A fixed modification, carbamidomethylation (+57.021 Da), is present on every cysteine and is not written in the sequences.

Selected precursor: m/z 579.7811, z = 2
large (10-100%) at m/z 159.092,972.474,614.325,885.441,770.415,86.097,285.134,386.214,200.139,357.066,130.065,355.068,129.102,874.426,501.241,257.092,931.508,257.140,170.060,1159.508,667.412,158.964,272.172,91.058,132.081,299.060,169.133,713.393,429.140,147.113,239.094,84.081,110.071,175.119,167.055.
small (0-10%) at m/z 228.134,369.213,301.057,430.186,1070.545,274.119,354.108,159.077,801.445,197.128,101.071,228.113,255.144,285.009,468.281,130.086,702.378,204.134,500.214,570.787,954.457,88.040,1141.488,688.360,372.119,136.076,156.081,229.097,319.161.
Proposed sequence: WSDGVLDNPR [confident]
Chemical formula: C50H75N15O17; Calculated mass: 1157.5465 Da; Matched intensity: 45%; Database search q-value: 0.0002; From protein: Uncharacterized protein (NCAV_1336, A0A2K5AS89); Protein positions: 876-885; Species: Candidatus Nitrosocaldus; Measured neutral mass: 1157.548 Da
Identified fragments: 86.097 = Imm-L/I; 88.040 = Imm-D; 159.092 = Imm-W; 175.119 = y1; 255.144 = y2-NH3; 272.172 = y2; 274.119 = b2; 386.214 = y3; 501.241 = y4; 614.325 = y5; 713.393 = y6; 770.415 = y7; 885.441 = y8; 954.457 = y9-H2O; 972.474 = y9

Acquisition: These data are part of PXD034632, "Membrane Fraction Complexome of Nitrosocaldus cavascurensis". Sample organism: Candidatus Nitrosocaldus cavascurensis. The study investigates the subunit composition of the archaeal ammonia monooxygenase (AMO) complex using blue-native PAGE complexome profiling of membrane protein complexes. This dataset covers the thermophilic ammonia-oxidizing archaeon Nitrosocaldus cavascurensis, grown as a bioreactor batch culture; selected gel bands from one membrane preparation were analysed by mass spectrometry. Experimental condition: material: cell membrane fraction; medium: freshwater medium with 1 mM ammonium chloride and 1 mM pyruvate; setting: bioreactor batch culture at 68 °C, pH 7.0; extract: n-dodecyl-beta-D-maltoside solubilized membrane proteins, blue-native PAGE gel bands. enzyme=trypsin. Acquired on Q Exactive HF. Multiply charged fragments may be listed at their singly charged m/z, since the data were charge-deconvoluted.